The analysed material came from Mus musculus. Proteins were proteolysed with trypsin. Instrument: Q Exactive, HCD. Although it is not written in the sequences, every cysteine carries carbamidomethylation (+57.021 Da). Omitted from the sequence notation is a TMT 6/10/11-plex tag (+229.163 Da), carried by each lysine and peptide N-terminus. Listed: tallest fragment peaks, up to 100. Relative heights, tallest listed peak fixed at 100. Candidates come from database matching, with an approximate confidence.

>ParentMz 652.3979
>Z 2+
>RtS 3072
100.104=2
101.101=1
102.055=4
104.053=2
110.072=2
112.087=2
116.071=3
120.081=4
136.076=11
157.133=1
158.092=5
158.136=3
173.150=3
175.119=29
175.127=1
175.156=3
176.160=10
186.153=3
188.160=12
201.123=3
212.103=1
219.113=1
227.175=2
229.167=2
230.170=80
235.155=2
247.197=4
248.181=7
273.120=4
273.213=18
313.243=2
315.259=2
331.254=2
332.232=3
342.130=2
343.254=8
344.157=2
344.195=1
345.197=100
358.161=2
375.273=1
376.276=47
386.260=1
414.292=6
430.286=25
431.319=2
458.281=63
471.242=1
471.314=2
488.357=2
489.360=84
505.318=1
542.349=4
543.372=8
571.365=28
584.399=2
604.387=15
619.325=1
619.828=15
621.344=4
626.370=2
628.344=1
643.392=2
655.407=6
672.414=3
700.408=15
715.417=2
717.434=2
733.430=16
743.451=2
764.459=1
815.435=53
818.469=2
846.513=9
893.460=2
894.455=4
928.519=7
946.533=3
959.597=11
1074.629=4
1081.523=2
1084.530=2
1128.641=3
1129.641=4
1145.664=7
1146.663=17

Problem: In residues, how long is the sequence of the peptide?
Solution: Length: 7 residues.

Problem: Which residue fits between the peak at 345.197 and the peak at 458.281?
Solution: The gap is 113.084, which matches leucine or isoleucine (L/I), residue mass 113.084.

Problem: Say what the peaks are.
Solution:
y1	376.276
y2	489.360
y3	604.387
y4	733.430
y5	846.513
y6	959.597
b1	345.197
b2	458.281
b3	571.365
b4	700.408
b5	815.435
b6	928.519
y4-H2O	715.417
a2	430.286
a3	543.372
a4	672.414
prec-H2O(2+)	643.392
int LI	227.175
int IED	358.161
int LIED	471.242
Imm-E	102.055
tag ion	230.170

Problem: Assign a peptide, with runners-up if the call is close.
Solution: DLIEDLK
P(correct): 0.99

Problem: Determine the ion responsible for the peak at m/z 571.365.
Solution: Peak m/z 571.365 -> b3: the first 3 residues (DLI), charge 1+.

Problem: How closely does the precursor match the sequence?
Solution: Taking 652.3973 as the calculated m/z, the error equals +0.9 ppm.

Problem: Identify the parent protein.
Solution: Neuroepithelial cell-transforming gene 1 protein (Net1, Q9Z206), residues 188 to 194 (shared; other genes: 4).

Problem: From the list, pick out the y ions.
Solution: y1, y2, y3, y4, y5 and y6.